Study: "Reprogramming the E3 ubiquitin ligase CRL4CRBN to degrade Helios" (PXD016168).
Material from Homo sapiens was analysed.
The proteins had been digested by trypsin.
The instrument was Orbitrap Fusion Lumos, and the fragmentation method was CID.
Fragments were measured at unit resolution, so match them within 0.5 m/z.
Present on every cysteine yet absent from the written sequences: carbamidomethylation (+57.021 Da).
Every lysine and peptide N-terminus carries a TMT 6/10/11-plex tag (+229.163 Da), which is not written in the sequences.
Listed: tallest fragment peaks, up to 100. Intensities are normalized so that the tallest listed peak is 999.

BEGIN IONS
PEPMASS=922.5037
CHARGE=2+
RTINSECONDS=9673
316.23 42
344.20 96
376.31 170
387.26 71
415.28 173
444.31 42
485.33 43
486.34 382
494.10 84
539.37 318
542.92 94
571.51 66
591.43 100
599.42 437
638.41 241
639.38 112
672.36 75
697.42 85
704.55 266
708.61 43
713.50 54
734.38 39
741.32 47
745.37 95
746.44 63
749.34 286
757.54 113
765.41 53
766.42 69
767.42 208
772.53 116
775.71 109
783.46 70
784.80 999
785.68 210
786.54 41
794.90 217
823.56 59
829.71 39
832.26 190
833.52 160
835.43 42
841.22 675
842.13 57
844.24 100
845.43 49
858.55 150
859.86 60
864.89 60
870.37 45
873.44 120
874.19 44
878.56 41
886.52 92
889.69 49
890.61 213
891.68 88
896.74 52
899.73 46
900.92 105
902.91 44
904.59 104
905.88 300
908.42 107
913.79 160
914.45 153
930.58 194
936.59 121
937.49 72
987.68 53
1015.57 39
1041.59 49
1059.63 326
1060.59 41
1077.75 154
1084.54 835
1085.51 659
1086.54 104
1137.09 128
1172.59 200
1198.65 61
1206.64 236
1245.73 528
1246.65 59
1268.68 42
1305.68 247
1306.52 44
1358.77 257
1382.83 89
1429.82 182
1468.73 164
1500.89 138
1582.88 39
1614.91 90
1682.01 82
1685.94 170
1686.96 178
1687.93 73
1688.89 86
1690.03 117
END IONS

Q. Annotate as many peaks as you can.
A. {"y1 +K": 376.31, "y2 +Y": 539.37, "y3 +V": 638.41, "y4 +E": 767.42, "y5 +Y": 930.58, "y6 +E": 1059.63, "y7 +W": 1245.73, "y8 +L": 1358.77, "y9 +A": 1429.82, "y10 +A": 1500.89, "b1 +N": 344.20, "b2 +A": 415.28, "b3 +A": 486.34, "b4 +L": 599.42, "b6 +WE": 914.45, "b7 +Y": 1077.75, "b8 +E": 1206.64, "b9 +V": 1305.68, "b10 +Y": 1468.73, "y6-H2O": 1041.59, "a1": 316.23, "a2": 387.26, "a4": 571.51, "a5": 757.54, "a6": 886.52, "precursor-H2O²⁺": 913.79, "y3 13C": 639.38, "y7 13C": 1246.65, "b9 13C": 1306.52}

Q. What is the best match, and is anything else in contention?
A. NAALWEYEVYK
Reliability: 99%